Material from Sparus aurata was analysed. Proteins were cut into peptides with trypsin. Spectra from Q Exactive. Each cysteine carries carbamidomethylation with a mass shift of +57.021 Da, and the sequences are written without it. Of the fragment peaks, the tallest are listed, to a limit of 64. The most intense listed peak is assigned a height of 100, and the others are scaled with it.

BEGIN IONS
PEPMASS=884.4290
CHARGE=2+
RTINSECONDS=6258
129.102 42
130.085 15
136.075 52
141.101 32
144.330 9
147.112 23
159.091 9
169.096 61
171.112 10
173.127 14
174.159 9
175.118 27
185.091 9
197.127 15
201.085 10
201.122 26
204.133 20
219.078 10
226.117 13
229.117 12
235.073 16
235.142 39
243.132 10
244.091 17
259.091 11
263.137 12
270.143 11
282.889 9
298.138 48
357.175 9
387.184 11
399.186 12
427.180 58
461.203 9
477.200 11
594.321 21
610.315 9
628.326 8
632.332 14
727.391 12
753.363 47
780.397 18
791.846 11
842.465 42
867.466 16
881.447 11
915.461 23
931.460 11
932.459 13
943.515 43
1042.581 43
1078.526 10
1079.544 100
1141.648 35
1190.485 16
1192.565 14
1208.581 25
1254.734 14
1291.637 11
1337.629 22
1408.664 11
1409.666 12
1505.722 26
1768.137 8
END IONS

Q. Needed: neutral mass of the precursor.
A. From (m/z − 1.00728) × 2 we get 1766.843 Da.

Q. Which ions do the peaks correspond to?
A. 147.112 y1, 204.133 y2, 594.321 y6, 780.397 y7, 881.447 y8, 1079.544 y10, 1208.581 y11, 1337.629 y12, 1408.664 y13, 1505.722 y14, 753.363 y14^2, 263.137 b2, 129.102 y1-H2O, 130.085 y1-NH3, 235.142 a2, 298.138 int PAE, 427.180 int PAEE, 136.075 Imm-Y, 159.091 Imm-W, 1409.666 y13 iso1

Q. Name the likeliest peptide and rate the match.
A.
  YVPAEEPTTWGGYLGK, 0.99
Probable co-eluting peptide: TGIDQLVVTPISQAQAK (2+), giving 387.184 b4, 628.326 b6, 632.332 y6, 727.391 b7, 842.465 y8, 943.515 y9, 1042.581 y10, 1141.648 y11, 1254.734 y12